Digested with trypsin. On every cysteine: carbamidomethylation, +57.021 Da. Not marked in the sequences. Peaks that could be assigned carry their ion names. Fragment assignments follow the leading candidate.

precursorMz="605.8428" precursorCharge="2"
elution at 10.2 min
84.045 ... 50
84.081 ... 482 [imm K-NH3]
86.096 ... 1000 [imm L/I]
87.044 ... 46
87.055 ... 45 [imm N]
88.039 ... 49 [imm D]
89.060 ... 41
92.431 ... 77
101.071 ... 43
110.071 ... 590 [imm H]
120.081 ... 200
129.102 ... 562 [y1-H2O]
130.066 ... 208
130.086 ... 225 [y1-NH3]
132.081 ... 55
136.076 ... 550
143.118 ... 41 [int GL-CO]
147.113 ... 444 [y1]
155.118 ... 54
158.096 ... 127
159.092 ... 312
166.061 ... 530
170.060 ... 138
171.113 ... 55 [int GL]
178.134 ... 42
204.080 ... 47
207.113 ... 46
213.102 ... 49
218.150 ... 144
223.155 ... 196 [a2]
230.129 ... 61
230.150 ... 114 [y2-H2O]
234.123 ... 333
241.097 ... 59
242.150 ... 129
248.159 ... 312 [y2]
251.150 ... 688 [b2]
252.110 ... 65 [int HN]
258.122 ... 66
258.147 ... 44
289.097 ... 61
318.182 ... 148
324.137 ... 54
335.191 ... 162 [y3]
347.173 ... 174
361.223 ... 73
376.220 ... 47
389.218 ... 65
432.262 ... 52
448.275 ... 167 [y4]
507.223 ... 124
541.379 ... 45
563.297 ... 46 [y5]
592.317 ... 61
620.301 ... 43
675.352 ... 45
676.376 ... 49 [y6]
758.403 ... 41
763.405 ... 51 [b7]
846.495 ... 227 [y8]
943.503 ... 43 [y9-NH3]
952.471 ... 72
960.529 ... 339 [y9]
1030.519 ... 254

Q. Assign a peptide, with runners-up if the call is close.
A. IHNGLLDLSTK [confident]

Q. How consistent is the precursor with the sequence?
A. theoretical_mz=605.8431; error=-0.6 ppm.

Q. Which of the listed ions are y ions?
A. y1, y2, y3, y4, y5, y6, y8 and y9.